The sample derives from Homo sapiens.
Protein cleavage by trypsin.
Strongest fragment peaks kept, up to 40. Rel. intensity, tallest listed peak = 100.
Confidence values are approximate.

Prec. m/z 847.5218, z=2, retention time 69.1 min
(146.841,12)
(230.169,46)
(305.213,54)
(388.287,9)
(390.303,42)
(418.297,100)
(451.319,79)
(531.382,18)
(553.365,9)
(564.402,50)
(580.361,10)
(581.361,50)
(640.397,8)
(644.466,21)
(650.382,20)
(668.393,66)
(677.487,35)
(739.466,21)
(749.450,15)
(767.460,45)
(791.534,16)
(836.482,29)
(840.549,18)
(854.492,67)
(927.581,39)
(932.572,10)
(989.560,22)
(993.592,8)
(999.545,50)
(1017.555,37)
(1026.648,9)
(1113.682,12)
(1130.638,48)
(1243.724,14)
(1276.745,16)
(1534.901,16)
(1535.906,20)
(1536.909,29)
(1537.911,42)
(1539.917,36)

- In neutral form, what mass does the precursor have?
  1693.029 Da; that is (m/z − 1.00728) times 2.

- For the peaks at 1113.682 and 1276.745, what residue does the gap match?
  Difference 163.063, in line with tyrosine (Y) (residue mass 163.063).

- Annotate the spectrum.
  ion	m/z
tag ion	305.213
a1	390.303
b1	418.297
y1	451.319
a2	553.365
y2	564.402
b2	581.361
a3	640.397
b3-H2O	650.382
b3	668.393
y3	677.487
a4	739.466
b4-H2O	749.450
b4	767.460
b5-H2O	836.482
y4	840.549
b5	854.492
y5	927.581
a6	989.560
b6-H2O	999.545
b6	1017.555
y6	1026.648
y7	1113.682
b7	1130.638
b8	1243.724
y8	1276.745

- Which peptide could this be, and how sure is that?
  [TMTpro]-LYSVSYLLK[TMTpro], 99%

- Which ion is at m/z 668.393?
  The ion b3 gives the peak at m/z 668.393; it corresponds to the first 3 residues (LYS), charge 1+.

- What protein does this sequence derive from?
  Filamin-A (FLNA, P21333), residues 2613 to 2621.